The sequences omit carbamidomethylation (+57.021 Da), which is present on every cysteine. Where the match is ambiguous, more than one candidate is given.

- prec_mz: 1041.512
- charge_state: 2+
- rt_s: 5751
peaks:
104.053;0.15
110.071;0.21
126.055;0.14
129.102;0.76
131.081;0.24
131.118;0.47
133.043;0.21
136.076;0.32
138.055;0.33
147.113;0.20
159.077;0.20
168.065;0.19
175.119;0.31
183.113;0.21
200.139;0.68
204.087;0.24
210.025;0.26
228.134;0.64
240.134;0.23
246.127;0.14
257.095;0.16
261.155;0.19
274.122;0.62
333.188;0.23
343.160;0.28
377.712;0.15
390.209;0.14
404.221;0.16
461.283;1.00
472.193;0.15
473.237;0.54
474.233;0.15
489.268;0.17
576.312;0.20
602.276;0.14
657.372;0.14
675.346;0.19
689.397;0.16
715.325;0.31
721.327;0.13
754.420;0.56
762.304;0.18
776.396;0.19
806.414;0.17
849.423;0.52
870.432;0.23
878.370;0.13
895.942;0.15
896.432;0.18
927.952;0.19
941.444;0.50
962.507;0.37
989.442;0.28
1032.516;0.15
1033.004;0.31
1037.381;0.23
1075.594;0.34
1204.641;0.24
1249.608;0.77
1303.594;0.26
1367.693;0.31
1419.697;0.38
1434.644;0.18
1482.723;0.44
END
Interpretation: NLN(deam)EKDYELLCLDGTRK
Posterior probability: 0.99
Modified residues: deamidation on N3; Molecular formula: C88H144N24O32S; Calculated monoisotopic mass: 2081.0099 Da; Cleavages seen: 12 of 16; Protein match: Serotransferrin (TF, P02787); Position in protein: 572-588; Taxon: Homo sapiens; Precursor neutral mass: 2081.009 Da; Order not shown by the fragments: N1-L2, E4-K5, G14-R16
Identified fragments: y1-H2O at 129.102, int(GT-CO) at 131.081, Imm-C(cam) at 133.043, Imm-Y at 136.076, y1 at 147.113, int(GT) at 159.077, a2 at 200.139, b2 at 228.134, int(LC-CO) at 246.127, int(LC) at 274.122, b3 at 343.160, y4 at 461.283, y5 at 576.312, y11-H2O++ at 675.346, y6 at 689.397, b6 at 715.325, y7 at 849.423, y14++ at 870.432, y15++ at 927.952, y8 at 962.507, parent-H2O++ at 1032.516, parent-NH3++ at 1033.004, y9 at 1075.594, y10 at 1204.641, y11 at 1367.693, y12 at 1482.723

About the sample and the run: The analysed material came from Homo sapiens. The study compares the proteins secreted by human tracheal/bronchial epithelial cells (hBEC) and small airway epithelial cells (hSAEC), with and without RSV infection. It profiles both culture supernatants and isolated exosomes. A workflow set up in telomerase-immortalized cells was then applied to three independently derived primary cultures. Proteins were proteolysed with trypsin. Tandem mass spectra were obtained by HCD.